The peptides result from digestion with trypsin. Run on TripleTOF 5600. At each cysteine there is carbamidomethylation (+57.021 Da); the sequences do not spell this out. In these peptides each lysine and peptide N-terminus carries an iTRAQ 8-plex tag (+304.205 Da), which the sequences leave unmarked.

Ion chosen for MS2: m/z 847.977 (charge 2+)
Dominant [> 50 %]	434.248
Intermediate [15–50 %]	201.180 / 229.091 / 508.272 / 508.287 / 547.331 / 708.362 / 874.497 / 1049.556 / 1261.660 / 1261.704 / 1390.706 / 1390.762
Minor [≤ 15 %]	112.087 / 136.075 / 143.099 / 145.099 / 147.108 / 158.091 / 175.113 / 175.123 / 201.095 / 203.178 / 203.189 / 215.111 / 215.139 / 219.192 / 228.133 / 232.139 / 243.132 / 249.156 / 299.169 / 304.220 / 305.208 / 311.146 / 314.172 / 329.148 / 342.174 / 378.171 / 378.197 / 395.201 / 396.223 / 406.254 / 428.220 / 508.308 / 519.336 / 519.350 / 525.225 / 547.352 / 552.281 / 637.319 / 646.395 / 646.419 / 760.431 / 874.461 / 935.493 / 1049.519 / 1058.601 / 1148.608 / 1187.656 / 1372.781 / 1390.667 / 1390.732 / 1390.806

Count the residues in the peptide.
12 residues long.

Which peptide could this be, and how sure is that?
ELVNNLAEIYGR (near certain)

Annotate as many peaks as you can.
y2: 232.14
y3: 395.20
y4: 508.29
y5: 637.32
y6: 708.36
y8: 935.49
y9: 1049.56
y10: 1148.61
y11: 1261.70
b1: 434.25
b2: 547.33
b3: 646.42
b5: 874.50
b7: 1058.60
b8: 1187.66
y1-NH3: 158.09
y2-NH3: 215.11
y3-NH3: 378.17
a1: 406.25
a2: 519.35
internal-EI-CO: 215.14
internal-NL: 228.13
internal-NN: 229.09
internal-EI: 243.13
internal-NLA: 299.17
internal-LAE: 314.17
internal-NNL: 342.17
imm(R-NH3): 112.09
imm(Y): 136.08

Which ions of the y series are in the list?
y2, y3, y4, y5, y6, y8, y9, y10 and y11.

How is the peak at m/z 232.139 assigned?
m/z 232.139 corresponds to y2, i.e. the last 2 residues (GR), charge 1+.

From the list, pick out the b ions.
b1, b2, b3, b5, b7 and b8.

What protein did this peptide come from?
EH domain-containing protein 3 (Ehd3, Q8R491), residues 330 to 341.